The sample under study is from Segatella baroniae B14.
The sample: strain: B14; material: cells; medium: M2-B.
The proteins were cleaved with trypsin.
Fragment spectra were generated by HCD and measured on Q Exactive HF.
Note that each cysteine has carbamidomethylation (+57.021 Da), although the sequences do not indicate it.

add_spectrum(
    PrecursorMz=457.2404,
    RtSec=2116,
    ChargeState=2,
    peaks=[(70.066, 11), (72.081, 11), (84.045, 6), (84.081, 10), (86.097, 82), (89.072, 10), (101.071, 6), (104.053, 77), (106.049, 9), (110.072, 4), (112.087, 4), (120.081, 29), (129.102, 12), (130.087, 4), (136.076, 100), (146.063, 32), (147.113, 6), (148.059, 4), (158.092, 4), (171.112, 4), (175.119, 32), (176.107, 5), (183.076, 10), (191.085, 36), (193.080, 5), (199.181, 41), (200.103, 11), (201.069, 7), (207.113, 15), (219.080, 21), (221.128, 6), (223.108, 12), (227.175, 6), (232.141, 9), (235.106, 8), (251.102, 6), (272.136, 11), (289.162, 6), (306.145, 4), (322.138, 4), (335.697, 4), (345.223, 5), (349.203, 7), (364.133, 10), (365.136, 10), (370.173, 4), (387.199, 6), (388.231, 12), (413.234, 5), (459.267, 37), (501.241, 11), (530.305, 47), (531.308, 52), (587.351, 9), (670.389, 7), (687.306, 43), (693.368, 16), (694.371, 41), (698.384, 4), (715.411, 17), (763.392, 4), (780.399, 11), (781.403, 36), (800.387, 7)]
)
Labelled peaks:
m/z 70.07: immonium P
m/z 84.05: immonium E-H2O
m/z 86.10: immonium L/I
m/z 112.09: immonium R-NH3
m/z 158.09: y1-NH3
m/z 175.12: y1
m/z 199.18: a2
m/z 227.18: b2
m/z 272.14: y2-H2O
m/z 370.17: y3-NH3
m/z 387.20: y3
m/z 413.23: b4
m/z 501.24: y4
m/z 687.31: y6
m/z 800.39: y7
Possible identities:
1. LLGENPDR (high)
Modified residues: none
Theoretical neutral mass: 912.4665 Da
Intensity explained: 25%
Bond coverage: 5 of 7
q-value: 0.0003
From protein: GTP cyclohydrolase 1 (folE, D8DVS8)
Residues: 24-31